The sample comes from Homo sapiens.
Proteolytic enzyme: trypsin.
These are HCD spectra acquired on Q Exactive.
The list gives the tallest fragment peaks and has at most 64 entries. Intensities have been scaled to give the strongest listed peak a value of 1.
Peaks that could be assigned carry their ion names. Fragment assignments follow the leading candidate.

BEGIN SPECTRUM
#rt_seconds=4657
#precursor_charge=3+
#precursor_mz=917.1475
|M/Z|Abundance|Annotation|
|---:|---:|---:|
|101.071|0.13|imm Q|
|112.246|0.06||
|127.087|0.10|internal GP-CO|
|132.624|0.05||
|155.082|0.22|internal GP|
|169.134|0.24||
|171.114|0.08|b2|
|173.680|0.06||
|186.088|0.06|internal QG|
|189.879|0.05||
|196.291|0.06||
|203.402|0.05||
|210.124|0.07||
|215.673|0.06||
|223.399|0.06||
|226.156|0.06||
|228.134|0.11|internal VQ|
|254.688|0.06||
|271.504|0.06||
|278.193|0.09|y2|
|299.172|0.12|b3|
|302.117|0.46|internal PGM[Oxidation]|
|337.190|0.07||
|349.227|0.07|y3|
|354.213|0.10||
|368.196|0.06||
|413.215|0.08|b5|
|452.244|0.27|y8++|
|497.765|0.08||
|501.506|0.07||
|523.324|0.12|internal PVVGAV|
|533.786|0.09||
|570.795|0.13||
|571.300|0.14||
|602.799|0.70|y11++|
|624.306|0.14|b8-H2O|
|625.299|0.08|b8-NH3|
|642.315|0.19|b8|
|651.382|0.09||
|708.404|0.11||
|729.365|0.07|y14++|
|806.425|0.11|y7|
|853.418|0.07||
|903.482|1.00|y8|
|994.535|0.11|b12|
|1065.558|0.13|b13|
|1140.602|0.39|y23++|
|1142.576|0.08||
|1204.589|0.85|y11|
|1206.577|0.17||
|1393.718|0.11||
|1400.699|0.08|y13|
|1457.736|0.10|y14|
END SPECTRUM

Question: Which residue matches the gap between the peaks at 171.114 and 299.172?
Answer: Observed difference: 128.058. Matching residue: glutamine (Q). Residue mass: 128.059.

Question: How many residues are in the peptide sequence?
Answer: It has 29 residues.

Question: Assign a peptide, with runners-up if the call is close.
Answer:
1. AVQGGGATPVVGAVQGPVPGM[Oxidation]PPMTQAPR[Label:13C(6)], probability 98%

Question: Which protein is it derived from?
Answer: U1 small nuclear ribonucleoprotein A (SNRPA, P09012), residues 124 to 152.

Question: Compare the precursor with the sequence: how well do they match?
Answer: Calculation gives m/z 917.1455, hence an error of +2.2 ppm.

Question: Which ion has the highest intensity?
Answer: That peak, m/z 903.482, is y8: the last 8 residues (PPMTQAPR), charge 1+.

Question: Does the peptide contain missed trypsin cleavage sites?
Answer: No, none.